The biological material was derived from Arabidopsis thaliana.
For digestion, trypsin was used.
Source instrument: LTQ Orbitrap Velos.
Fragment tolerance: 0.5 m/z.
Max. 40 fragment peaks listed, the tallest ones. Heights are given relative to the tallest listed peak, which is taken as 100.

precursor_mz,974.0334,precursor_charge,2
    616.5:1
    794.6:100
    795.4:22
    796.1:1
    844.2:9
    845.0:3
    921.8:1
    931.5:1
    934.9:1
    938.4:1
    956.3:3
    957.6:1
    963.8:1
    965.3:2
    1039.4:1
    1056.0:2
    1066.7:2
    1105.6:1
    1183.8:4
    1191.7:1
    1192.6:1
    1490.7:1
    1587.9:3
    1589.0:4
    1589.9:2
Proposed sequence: FLVPPSDFLTDVLQVTR, good
Bond coverage: 3 of 16 | Neutral mass: 1946.052 Da | Termini: one end was not made by the enzyme | Stretches of unproven order: F1-L2, P4-V12, L13-R17
Assigned peaks: y5 = 616.5, y14 = 1587.9, y14^2+ = 794.6, y15^2+ = 844.2, precursor-H2O^2+ = 965.3